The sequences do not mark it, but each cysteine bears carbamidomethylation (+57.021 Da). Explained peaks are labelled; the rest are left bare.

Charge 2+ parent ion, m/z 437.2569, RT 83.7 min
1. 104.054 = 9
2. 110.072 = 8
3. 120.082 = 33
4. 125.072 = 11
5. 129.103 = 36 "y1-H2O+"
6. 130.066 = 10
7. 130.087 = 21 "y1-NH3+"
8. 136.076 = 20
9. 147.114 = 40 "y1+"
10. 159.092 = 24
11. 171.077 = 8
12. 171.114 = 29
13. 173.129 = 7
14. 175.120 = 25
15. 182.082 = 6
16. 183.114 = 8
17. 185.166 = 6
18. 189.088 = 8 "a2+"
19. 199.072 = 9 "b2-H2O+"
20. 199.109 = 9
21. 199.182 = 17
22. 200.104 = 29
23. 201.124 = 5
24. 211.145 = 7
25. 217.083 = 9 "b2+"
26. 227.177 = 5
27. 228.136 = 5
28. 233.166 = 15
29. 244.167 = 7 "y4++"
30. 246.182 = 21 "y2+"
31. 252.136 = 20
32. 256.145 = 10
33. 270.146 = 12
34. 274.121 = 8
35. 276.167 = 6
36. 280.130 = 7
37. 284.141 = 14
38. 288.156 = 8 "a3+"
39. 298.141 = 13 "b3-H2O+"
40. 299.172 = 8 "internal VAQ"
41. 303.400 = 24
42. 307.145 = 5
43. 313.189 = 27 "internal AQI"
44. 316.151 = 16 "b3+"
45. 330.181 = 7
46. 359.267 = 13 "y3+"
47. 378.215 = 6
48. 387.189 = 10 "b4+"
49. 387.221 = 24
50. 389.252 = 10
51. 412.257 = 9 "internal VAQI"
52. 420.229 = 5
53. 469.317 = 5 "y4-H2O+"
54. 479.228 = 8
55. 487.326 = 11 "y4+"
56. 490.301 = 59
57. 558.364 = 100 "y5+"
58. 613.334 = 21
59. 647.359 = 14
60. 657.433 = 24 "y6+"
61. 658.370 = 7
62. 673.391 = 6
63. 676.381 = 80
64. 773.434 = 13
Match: [+27.9949]-STVAQIVK
Estimated confidence: fairly confident
Chemical formula: C38H68N10O13; Monoisotopic mass: 872.4967 Da; Precursor error: +2.9 ppm; Matched intensity: 37%; Bond coverage: 6 of 7; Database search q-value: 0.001; Protein: ATP synthase subunit alpha, mitochondrial (blw, P35381); Location: 253-260; Residues the ladder does not order: S1-T2

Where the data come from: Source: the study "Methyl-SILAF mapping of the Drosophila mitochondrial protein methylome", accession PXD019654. The material is from Drosophila melanogaster. Peptides were generated by digestion with trypsin. Which fragmentation method? HCD.